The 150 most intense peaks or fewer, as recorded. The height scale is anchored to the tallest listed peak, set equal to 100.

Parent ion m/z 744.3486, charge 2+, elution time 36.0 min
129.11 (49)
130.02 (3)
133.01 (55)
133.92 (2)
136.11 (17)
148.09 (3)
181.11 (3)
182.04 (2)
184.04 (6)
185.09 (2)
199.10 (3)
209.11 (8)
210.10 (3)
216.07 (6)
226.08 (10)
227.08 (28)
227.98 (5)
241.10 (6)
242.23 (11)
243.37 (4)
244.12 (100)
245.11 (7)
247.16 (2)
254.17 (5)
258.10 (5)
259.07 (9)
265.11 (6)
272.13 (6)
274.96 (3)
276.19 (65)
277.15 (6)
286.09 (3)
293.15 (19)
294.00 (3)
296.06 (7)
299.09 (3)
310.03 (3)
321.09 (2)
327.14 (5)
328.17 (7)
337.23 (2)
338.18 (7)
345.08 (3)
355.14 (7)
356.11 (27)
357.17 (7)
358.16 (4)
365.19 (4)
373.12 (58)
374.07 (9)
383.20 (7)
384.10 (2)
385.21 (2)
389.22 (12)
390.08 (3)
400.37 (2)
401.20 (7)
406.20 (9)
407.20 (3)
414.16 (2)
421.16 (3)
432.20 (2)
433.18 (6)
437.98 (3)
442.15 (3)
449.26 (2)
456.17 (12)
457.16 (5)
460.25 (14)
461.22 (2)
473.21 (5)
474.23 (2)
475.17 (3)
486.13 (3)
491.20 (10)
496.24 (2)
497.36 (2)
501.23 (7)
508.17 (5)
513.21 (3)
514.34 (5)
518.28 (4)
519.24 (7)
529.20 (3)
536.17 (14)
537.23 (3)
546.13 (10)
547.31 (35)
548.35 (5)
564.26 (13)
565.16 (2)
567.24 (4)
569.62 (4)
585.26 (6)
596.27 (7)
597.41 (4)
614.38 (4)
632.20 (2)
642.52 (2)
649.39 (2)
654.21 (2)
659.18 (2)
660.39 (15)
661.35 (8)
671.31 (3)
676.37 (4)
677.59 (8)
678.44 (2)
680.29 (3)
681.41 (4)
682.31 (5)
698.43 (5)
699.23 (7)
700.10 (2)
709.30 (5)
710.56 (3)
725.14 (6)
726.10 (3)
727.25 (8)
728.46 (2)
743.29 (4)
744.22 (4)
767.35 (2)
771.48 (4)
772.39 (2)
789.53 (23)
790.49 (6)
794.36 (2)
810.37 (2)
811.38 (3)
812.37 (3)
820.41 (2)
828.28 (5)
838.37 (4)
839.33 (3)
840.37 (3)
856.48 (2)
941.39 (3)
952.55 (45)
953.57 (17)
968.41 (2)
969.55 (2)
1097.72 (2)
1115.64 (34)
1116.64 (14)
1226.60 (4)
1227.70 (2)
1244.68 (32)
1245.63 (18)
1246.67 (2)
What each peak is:
- y1 +E, 148.09
- y2 +K, 276.19
- y3 +I, 389.22
- y4 +A, 460.25
- y5 +S, 547.31
- y6 +I, 660.39
- y7 +E, 789.53
- y8 +Y, 952.55
- y9 +Y, 1115.64
- y10 +E, 1244.68
- b2 +DQ, 244.12
- b3 +E, 373.12
- b4 +Y, 536.17
- b5 +Y, 699.23
- b6 +E, 828.28
- b7 +I, 941.39
- y2-NH3, 259.07
- y7-H2O, 771.48
- y10-H2O, 1226.60
- b2-H2O, 226.08
- b2-NH3, 227.08
- b3-H2O, 355.14
- b3-NH3, 356.11
- b4-H2O, 518.28
- b4-NH3, 519.24
- b5-NH3, 682.31
- b6-H2O, 810.37
- b6-NH3, 811.38
- a2, 216.07
- a3, 345.08
- a4, 508.17
- a5, 671.31
- imm. Y, 136.11
- b3-NH3 isotope, 357.17
- b3 isotope, 374.07
- y3 isotope, 390.08
- y4 isotope, 461.22
- b4 isotope, 537.23
- y5 isotope, 548.35
- y6 isotope, 661.35
- b5 isotope, 700.10
- y7 isotope, 790.49
- y8 isotope, 953.57
- y9 isotope, 1116.64
- y10-H2O isotope, 1227.70
- y10 isotope, 1245.63
Best hit: DQEYYEISAIKE [high]
Formula: C66H98N14O25 | Monoisotopic mass: 1486.6828 Da | Precursor error: -0.1 ppm | Matched intensity: 56% | Bond coverage: 10 of 11 | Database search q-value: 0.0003 | Species: Ruminiclostridium cellulolyticum | Precursor neutral mass: 1486.683 Da | Order taken from the database: D1-Q2

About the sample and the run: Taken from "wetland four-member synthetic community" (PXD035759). Sample details: organism: Ruminiclostridium cellulolyticum + Desulfovibrio vulgaris + Methanospirillum hungatei + Methanosaeta concilii; strain: H10 + Hildenborough + JF-1 + GP6; material: cells (quad-culture cell pellet); medium: modified VM medium with 10 g/L cellulose. The proteins were cleaved with trypsin. Peptides were fragmented with HCD and the spectra were recorded on LTQ Orbitrap Elite. Fragments were measured at unit resolution, so match them within 0.5 m/z.